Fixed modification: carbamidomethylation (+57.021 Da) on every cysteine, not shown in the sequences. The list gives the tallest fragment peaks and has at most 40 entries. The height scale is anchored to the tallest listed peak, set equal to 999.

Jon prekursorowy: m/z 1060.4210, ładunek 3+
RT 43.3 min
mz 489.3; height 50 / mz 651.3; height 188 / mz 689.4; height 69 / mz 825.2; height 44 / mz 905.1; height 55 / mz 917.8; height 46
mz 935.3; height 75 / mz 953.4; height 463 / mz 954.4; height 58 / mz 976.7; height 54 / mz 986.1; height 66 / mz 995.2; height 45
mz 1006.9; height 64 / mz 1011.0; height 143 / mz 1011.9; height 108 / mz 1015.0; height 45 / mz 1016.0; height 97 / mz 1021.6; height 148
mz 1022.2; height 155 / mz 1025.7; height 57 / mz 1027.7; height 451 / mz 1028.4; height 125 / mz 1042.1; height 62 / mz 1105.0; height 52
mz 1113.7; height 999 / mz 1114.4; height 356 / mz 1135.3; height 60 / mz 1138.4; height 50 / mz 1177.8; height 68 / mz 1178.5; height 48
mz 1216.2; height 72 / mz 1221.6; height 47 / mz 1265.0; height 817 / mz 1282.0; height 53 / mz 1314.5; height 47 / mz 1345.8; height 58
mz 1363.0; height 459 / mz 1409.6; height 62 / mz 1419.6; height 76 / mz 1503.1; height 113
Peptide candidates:
#1 LVELPVSSQPSAEDS[+79.9663]DTEDDS[+79.9663]EAEQGER | 30%
#2 LVELPVSSQPS[+79.9663]AEDSDTEDDS[+79.9663]EAEQGER | 15%
#3 LVELPVSSQPSAEDSDT[+79.9663]EDDS[+79.9663]EAEQGER | 15%
#4 LVELPVSSQPS[+79.9663]AEDS[+79.9663]DTEDDSEAEQGER | 10%
Assignments for the leading candidate: 489.3 [y(4)], 689.4 [y(6)], 1022.2 [y(17)++], 1113.7 [y(19)++], 1177.8 [y(20)++], 1221.6 [y(21)++], 1265.0 [y(22)++], 1363.0 [y(24)++], 1419.6 [y(25)++], 651.3 [b(6)], 825.2 [b(8)], 953.4 [b(9)], 1503.1 [b(27)++], 1105.0 [y(19)-H2O++], 1216.2 [y(22)-H3PO4++], 935.3 [b(9)-H2O], 1027.7 [precursor-H3PO4+++], 954.4 [b(9) isotope]

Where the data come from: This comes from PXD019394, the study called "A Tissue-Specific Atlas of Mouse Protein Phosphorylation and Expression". Taxonomy: Mus musculus. Sample details: run type: fraction series; material: testis; extract: phosphopeptides, SCX-IMAC enrichment; fraction: 2. Digestion of the proteins employed trypsin. Instrument and fragmentation method: LTQ Orbitrap, CID. Fragment masses are of low resolution, good to about 0.5 m/z.